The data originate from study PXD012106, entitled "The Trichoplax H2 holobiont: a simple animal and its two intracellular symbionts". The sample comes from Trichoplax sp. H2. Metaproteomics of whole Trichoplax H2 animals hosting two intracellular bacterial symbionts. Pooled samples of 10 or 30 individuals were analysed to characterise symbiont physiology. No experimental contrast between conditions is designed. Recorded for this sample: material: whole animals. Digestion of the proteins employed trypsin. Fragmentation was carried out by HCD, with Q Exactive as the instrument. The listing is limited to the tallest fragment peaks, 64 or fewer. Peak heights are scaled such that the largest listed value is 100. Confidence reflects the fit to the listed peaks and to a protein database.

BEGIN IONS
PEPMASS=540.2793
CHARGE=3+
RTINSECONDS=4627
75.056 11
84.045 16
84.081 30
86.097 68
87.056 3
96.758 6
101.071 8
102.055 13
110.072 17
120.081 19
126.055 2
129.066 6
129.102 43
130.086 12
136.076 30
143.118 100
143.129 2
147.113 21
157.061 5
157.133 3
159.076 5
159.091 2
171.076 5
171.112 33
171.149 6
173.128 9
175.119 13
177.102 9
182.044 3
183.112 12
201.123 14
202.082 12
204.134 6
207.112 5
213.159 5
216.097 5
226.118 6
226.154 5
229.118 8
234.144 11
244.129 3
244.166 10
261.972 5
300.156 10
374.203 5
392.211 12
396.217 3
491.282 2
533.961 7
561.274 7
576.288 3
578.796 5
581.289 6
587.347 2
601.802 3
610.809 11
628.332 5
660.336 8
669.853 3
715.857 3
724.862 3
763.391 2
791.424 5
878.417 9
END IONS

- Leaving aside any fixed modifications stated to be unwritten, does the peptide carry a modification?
  No.

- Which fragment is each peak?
  imm(E-H2O) at 84.05, imm(K-NH3) at 84.08, imm(L/I) at 86.10, imm(N) at 87.06, imm(E) at 102.06, y1-H2O at 129.10, y1-NH3 at 130.09, a2 at 143.12, y1 at 147.11, internal-GT at 159.08, b2 at 171.11, internal-TV-CO at 173.13, internal-TV-H2O at 183.11, internal-TV at 201.12, internal-NT at 216.10, internal-EV at 229.12, y2 at 234.14, internal-DK at 244.13, b3 at 300.16, y4-H2O at 374.20, y4 at 392.21, y5 at 491.28, y11(2+) at 561.27, y12-H2O(2+) at 601.80, y12(2+) at 610.81, y13(2+) at 660.34, y14-H2O(2+) at 715.86, y14(2+) at 724.86, y8 at 763.39, y9 at 878.42

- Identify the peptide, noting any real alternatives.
  GIEVVDKDGNTVGTSK (very strong, 99%)